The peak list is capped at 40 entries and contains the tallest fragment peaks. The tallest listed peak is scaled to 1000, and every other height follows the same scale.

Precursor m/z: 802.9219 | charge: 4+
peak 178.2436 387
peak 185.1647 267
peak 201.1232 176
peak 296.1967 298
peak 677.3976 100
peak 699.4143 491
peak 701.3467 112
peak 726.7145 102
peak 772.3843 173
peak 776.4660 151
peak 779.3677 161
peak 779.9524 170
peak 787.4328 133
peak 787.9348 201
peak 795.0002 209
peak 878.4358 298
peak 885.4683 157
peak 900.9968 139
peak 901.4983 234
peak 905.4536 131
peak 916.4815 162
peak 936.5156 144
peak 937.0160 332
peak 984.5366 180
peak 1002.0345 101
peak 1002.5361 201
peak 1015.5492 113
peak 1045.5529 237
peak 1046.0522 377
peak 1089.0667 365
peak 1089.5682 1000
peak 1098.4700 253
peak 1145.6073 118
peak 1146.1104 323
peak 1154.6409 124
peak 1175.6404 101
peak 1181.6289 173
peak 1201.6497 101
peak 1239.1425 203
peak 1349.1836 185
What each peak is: b2 = 201.12, b3-18 = 296.20, y6 = 701.35, y7 = 772.38, y15^2 = 787.43, y15^2 M+1 = 787.93, y8 = 885.47, y17^2 = 901.00, y17^2 M+1 = 901.50, y18^2 = 936.52, y9 = 984.54, y19^2 = 1002.03, y19^2 M+1 = 1002.54, y20^2 = 1045.55, y20^2 M+1 = 1046.05, y21^2 = 1089.07, y22^2 = 1145.61, y11 = 1154.64
Best match: VTIAQGYDALSSMANIAGYKAVVLAANHFGR
P(correct): 90%
Next best: none
Chemical formula: C143H226N40O42S
Theoretical neutral mass: 3207.6499 Da
Precursor error: +2.7 ppm
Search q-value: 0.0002
Protein: NAD(P) transhydrogenase, mitochondrial (NNT, Q13423)
Residues: 183-213
Species: Homo sapiens
Neutral mass: 3207.658 Da

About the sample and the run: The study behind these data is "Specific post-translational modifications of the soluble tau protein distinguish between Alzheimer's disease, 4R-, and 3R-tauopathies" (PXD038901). The sample analysed here came from Homo sapiens. Sample conditions: material: post mortem brain cortex. Cleavage enzyme: trypsin. For these measurements the instrument was Orbitrap Fusion Lumos and fragmentation was done by HCD.